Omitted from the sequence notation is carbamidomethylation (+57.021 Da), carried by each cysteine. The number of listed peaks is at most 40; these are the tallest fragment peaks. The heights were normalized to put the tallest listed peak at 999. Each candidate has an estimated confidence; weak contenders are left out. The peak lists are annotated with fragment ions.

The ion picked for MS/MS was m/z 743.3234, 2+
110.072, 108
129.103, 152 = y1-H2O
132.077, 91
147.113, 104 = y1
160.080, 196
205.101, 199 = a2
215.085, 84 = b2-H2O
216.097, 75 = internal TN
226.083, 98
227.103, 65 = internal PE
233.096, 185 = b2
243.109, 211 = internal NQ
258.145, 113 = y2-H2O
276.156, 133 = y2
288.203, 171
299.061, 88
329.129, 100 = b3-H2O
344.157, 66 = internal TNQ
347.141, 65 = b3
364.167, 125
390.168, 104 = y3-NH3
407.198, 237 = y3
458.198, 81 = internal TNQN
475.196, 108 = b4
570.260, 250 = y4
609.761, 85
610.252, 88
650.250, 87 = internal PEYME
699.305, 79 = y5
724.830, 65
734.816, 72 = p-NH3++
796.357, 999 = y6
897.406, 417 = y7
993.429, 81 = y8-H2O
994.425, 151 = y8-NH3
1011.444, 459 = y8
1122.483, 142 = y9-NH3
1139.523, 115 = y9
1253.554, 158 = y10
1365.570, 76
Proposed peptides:
#1 MTNQNTPEYMEK | very strong
PTMs: none
Molecular formula: C61H96N16O23S2
Precursor error: +3.1 ppm
Matched intensity: 81%
Cleavages seen: 10 of 11
Source protein: Histone deacetylase 2 (HDAC2, Q92769)
Protein positions: 351-362
Taxon: Homo sapiens
Observed mass: 1484.632 Da

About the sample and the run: Sample organism: Homo sapiens. Fragmentation mode: HCD.